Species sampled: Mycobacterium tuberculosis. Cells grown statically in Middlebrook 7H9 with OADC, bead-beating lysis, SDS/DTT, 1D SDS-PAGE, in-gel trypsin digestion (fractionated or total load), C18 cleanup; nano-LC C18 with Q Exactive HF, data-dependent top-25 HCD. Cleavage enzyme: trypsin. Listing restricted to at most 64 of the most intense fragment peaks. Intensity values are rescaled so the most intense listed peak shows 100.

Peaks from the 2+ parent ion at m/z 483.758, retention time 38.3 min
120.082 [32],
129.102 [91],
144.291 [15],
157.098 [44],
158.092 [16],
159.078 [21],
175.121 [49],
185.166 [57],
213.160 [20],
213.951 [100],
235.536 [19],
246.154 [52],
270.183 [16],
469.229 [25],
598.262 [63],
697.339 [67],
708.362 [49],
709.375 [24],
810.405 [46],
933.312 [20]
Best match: GVLVEMYR
Confidence in the match: 99%
Elemental formula: C43H71N11O12S; Explained intensity: 54%; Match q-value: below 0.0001; Order taken from the database: G1-V2, M6-Y7
Matched peaks:
175.121: y1
469.229: y3
598.262: y4
697.339: y5
157.098: b2
270.183: b3
158.092: y1-NH3
129.102: a2
185.166: int. VL-CO
213.160: int. VL